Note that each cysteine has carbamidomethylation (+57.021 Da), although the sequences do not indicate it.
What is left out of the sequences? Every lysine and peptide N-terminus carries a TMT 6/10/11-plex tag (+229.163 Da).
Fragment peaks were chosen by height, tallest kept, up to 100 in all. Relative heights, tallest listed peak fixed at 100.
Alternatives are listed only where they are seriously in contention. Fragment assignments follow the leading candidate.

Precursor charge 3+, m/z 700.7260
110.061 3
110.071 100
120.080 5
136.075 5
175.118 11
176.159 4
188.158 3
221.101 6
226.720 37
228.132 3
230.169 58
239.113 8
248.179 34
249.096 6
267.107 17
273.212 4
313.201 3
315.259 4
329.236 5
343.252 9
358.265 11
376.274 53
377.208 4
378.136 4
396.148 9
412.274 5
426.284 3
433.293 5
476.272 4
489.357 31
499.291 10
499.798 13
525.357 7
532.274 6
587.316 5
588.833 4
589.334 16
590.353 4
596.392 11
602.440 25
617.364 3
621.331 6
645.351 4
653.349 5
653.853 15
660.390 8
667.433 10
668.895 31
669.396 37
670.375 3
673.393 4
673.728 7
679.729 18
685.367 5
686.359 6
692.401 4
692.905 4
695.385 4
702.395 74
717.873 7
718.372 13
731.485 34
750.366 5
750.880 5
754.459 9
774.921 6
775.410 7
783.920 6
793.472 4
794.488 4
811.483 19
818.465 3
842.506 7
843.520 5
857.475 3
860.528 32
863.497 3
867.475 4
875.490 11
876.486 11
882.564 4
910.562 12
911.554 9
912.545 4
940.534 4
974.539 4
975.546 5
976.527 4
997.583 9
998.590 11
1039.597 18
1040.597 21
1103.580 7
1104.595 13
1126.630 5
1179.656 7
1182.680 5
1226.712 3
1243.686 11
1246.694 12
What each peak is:
376.274,y1
489.357,y2
602.440,y3
731.485,y4
860.528,y5
997.583,y6
499.291,y6^2+
1126.630,y7
377.208,b1
476.272,b2
660.390,b4
818.465,b6
875.490,b7
974.539,b8
1103.580,b9
358.265,y1-18
842.506,y5-18
412.274,b2-64
525.357,b3-64
596.392,b4-64
667.433,b5-64
754.459,b6-64
811.483,b7-64
857.475,b7-18
910.562,b8-64
1039.597,b9-64
378.136,int EHE-18
396.148,int EHE
110.071,H immonium
230.169,intact tag
843.520,y5-18 isotope
876.486,b7 isotope
911.554,b8-64 isotope
912.545,b8-64 2nd isotope
975.546,b8 isotope
998.590,y6 isotope
1040.597,b9-64 isotope
Call: M(ox)VLAASGVEHEELLK (high, 95%)
Molecular formula: C87[13C]8H160N20[15N]2O28S | Error: -6.7 ppm | Matched intensity: 50% | Backbone bonds with an ion: 12 of 14 | Order not shown by the fragments: L3-A4, A5-S6

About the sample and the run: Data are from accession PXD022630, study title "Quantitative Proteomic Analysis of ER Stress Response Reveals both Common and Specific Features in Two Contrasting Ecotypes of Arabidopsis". Taxonomy: Arabidopsis thaliana. Sample conditions: material: whole seedlings. Enzyme used for proteolysis: trypsin. Mass spectrometer: Q Exactive. Fragmentation method: HCD.